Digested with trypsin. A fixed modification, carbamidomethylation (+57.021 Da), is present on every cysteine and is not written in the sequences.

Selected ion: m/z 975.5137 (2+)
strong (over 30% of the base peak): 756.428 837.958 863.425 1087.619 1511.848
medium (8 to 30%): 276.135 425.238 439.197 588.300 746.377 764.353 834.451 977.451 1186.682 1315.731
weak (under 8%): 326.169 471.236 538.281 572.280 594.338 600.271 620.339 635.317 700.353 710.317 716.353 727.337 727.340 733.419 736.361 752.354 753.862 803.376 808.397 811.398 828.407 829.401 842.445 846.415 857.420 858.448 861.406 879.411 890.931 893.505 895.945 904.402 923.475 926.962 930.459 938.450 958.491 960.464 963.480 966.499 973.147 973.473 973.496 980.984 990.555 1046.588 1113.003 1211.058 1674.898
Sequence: FQYPVEVPGVTIANFLR (prob. 90%)
Modifications: none; Calculated monoisotopic mass: 1949.0411 Da; Error: -14.5 ppm; Explained intensity: 68%; Measured neutral mass: 1949.013 Da; Residues whose order the peaks leave open: F1-Q2, P4-V5, G9-T11, A13-R17
Ion assignments:
y10	1087.619
y15++	837.958
y14++	756.428
b7	863.425
y14	1511.848
b3	439.197
y11	1186.682
int. PVEV	425.238
b2	276.135
b6	764.353
y12	1315.731
parent-H2O++	966.499
y15	1674.898
b7-NH3	846.415
b8	960.464
int. PVE	326.169
y9	990.555
y5	620.339
b5	635.317
y6	733.419
a6	736.361